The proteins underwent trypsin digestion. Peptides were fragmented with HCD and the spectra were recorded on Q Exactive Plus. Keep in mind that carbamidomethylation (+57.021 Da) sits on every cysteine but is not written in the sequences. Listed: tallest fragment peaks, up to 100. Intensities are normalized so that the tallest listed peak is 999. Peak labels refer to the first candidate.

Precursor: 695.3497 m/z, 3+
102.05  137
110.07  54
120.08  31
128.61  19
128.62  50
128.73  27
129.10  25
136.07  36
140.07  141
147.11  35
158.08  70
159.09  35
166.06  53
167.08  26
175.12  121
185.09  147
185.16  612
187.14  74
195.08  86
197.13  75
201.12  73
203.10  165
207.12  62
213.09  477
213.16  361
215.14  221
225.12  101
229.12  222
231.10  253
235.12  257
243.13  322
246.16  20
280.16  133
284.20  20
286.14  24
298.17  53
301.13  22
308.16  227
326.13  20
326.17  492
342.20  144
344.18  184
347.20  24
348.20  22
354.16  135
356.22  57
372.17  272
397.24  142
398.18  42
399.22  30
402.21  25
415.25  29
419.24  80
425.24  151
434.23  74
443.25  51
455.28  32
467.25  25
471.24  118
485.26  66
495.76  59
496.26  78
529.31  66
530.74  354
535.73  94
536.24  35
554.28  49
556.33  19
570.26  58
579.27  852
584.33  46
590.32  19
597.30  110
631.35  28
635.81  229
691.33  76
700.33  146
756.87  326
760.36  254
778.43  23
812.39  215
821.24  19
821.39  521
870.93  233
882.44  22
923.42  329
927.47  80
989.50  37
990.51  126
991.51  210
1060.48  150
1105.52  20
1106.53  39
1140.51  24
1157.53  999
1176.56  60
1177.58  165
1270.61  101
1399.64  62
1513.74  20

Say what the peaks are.
175.12 -> y1; 246.16 -> y2; 347.20 -> y3; 434.23 -> y4; 597.30 -> y5; 760.36 -> y6; 923.42 -> y7; 1060.48 -> y8; 530.74 -> y8^2; 1157.53 -> y9; 579.27 -> y9^2; 1270.61 -> y10; 635.81 -> y10^2; 1399.64 -> y11; 700.33 -> y11^2; 756.87 -> y12^2; 821.39 -> y13^2; 870.93 -> y14^2; 927.47 -> y15^2; 231.10 -> b2; 344.18 -> b3; 443.25 -> b4; 1140.51 -> y9-NH3; 570.26 -> y9-H2O^2; 691.33 -> y11-H2O^2; 812.39 -> y13-H2O^2; 213.09 -> b2-H2O; 326.17 -> b3-H2O; 425.24 -> b4-H2O; 554.28 -> b5-H2O; 102.05 -> a1; 203.10 -> a2; 415.25 -> a4; 185.16 -> int(LV-CO); 187.14 -> int(TL-CO); 197.13 -> int(TL-H2O); 201.12 -> int(VE-CO); 207.12 -> int(PH-CO); 213.16 -> int(LV); 215.14 -> int(TL); 225.12 -> int(EL-H2O); 229.12 -> int(VE); 235.12 -> int(PH); 243.13 -> int(EL); 301.13 -> int(HY); 342.20 -> int(LVE); 348.20 -> int(LPH); 354.16 -> int(ELE-H2O); 356.22 -> int(LEL); 372.17 -> int(ELE); 398.18 -> int(PHY); 455.28 -> int(LVEL); 471.24 -> int(VELE); 485.26 -> int(ELEL); 110.07 -> imm H; 136.07 -> imm Y

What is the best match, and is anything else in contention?
#1 ETLVELELPHYYYSTAR, probability 99%